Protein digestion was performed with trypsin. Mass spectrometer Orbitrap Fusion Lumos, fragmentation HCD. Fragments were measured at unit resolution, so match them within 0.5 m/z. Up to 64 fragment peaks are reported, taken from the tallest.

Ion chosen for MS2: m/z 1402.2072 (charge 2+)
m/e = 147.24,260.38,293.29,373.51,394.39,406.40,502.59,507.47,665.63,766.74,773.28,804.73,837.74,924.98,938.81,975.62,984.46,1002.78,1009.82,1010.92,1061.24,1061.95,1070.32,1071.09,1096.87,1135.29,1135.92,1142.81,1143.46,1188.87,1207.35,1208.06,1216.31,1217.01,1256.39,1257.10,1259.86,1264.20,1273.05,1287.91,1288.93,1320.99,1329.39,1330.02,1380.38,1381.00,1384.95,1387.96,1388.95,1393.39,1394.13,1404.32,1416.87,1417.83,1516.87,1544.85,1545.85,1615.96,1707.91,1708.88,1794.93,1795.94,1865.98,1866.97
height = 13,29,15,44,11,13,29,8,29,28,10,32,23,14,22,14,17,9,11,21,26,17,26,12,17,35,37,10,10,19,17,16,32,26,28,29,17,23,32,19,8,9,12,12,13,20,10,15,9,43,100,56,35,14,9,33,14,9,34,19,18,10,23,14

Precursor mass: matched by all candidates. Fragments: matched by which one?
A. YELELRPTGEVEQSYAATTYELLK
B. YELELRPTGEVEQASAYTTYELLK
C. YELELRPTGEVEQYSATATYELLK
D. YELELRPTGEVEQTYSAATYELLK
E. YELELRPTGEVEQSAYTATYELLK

It's C: YELELRPTGEVEQYSATATYELLK.

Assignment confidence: 0.99
Fragment ions:
y3 373.51
parent-H2O++ 1393.39
y20++ 1135.29
b12 1416.87
b14 1707.91
b13 1544.85
b6 804.73
b22++ 1273.05
b21++ 1216.31
y4 502.59
y2 260.38
y5 665.63
y6 766.74
y22++ 1256.39
b16 1865.98
y7 837.74
y8 938.81
b10 1188.87
b14 iso1 1708.88
b11 1287.91
b15 1794.93
b17++ or b8-H2O 984.46
y10 1096.87
y11 1259.86
b2 293.29
y12 1387.96
b13 iso1 1545.85
b12 iso1 1417.83
b16 iso1 1866.97
y1 147.24
b3 406.40
b23++ 1329.39
y9 1009.82
b13++ 773.28
b15 iso1 1795.94
y12 iso1 1388.95
y13 1516.87
y14 1615.96
b8 1002.78
b11 iso1 1288.93
a4 507.47